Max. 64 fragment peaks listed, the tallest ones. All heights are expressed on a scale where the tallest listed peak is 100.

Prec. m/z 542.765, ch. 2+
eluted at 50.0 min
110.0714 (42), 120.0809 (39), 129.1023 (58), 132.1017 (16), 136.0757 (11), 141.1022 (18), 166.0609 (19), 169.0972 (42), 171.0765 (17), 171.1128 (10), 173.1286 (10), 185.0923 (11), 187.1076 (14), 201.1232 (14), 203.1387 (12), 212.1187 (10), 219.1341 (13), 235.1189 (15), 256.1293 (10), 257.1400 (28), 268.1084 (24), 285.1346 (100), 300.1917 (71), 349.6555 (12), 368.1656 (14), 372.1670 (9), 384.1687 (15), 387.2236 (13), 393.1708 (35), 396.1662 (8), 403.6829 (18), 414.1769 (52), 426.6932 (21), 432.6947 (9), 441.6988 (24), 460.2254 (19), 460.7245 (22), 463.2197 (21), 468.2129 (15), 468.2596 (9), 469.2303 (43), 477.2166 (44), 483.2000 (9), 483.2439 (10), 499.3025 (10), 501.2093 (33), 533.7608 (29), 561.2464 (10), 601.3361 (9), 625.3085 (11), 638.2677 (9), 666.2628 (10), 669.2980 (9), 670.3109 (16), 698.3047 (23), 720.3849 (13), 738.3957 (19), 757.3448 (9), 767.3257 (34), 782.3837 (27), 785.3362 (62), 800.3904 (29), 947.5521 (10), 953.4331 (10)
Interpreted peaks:
110.0714: H immonium
120.0809: F immonium
132.1017: y1
141.1022: int. PA-CO
169.0972: int. PA
185.0923: int. SP
203.1387: y2
256.1293: int. SPA
257.1400: a2
285.1346: b2
300.1917: y3
349.6555: b5++
372.1670: int. FHS
384.1687: b6-H2O++
387.2236: y4
393.1708: b6++
396.1662: b3-H2O
414.1769: b3
432.6947: b7-H2O++
441.6988: b7++
460.2254: y8-H2O++
460.7245: y8-H2O++ iso1
468.2129: b8-H2O++
469.2303: y8++
477.2166: b8++
501.2093: int. EFHS
533.7608: precursor-H2O++
561.2464: b4
670.3109: a5
698.3047: b5
757.3448: a6
767.3257: b6-H2O
782.3837: y7-H2O
785.3362: b6
800.3904: y7
953.4331: b8
Peptide: FHEFHSPAL
Assignment confidence: 0.99
Alternative assignments: nothing close
Formula: C52H69N13O13 | Measured neutral mass: 1083.515 Da

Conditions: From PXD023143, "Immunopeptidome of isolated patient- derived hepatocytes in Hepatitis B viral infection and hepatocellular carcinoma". The sample was prepared from Homo sapiens. Sample conditions: extract: HLA-I bound peptides (immunoprecipitation). Proteolytic digestion was not part of the sample preparation. Instrument and fragmentation method: Orbitrap Fusion Lumos, HCD.